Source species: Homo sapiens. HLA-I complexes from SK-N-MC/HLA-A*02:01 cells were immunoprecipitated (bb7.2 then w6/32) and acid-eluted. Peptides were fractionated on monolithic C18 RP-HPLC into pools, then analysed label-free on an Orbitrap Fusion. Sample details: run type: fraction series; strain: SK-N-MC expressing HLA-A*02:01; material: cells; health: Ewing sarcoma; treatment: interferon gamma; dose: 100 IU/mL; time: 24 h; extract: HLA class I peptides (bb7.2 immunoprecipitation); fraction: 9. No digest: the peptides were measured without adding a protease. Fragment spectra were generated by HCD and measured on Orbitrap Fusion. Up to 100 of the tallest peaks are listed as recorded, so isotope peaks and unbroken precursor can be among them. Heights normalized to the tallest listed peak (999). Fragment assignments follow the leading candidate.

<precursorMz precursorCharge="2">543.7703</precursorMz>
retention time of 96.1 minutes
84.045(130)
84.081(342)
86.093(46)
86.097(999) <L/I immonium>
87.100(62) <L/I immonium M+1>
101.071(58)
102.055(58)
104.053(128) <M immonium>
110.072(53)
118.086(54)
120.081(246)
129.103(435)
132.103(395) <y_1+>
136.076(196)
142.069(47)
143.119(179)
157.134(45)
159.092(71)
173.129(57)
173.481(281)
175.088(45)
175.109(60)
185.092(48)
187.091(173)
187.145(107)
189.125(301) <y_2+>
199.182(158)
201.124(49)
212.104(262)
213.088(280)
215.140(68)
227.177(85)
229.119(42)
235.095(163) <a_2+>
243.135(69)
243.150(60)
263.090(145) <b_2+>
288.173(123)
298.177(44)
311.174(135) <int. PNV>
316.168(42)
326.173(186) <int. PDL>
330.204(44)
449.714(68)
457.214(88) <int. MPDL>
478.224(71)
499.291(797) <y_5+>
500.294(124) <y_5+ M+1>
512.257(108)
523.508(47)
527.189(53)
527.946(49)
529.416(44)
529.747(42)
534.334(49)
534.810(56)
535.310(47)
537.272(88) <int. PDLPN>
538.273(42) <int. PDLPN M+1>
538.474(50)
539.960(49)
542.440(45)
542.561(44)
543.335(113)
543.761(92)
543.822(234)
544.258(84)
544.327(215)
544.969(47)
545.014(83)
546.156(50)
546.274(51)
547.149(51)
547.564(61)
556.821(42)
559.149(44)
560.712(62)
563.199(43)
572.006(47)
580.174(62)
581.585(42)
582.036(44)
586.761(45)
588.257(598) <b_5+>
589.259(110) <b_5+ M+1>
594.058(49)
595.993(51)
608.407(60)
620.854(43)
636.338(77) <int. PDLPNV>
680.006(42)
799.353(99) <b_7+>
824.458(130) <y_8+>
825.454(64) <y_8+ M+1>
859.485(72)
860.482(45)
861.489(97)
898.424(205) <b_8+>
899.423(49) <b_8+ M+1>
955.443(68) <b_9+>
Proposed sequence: MMPDLPNVGL (confidence 99%)
Monoisotopic mass: 1085.5249 Da
Precursor error: +1.0 ppm
Share of listed intensity explained: 42%
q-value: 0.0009
Protein match: Elongator complex protein 3 (ELP3, Q9H9T3)
Protein positions: 285-294
Protein's organism: Homo sapiens
Order not shown by the fragments: P3-L5, P6-N7